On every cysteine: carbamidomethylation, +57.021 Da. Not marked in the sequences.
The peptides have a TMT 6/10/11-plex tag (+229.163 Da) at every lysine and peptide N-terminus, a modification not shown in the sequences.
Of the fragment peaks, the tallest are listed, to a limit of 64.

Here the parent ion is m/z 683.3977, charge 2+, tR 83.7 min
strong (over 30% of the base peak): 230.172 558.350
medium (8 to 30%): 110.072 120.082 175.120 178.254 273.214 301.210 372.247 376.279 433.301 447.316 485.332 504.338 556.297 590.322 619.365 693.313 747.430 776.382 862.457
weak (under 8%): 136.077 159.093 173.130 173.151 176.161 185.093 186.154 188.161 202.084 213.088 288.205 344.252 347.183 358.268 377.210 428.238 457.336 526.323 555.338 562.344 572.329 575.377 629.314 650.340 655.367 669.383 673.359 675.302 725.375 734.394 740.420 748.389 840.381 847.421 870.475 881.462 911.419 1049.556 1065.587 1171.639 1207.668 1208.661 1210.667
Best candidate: AALFDDAGK 99%
Modifications: only the fixed ones; Chemical formula: C56[13C]8H102N12[15N]2O18; Cleavages seen: 8 of 8; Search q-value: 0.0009; Protein match: Peptidoglycan-binding LysM (Dhaf_2242, B8FSR2); Taxon: Desulfitobacterium hafniense; Peptide ends: one end was not made by the enzyme; Order not fixed by the main ion series: none
Fragment assignments:
y1: 376.279
y2: 433.301
y3: 504.338
y4: 619.365
y5: 734.394
y6: 881.462
y8: 1065.587
b1: 301.210
b2: 372.247
b3: 485.332
b5: 747.430
b6: 862.457
y1-H2O: 358.268
a1: 273.214
a2: 344.252
a3: 457.336
F immonium: 120.082
tag ion: 230.172

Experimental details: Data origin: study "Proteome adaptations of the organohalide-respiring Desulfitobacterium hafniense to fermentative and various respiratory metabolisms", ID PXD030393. Biological source: Desulfitobacterium hafniense DCB-2. Sample details: strain: DCB-2; material: cells; extract: OFF-Gel peptide fraction; fraction: 01. Proteolysis was carried out with trypsin. The instrument in this experiment was Orbitrap Fusion Lumos; ions were fragmented by HCD.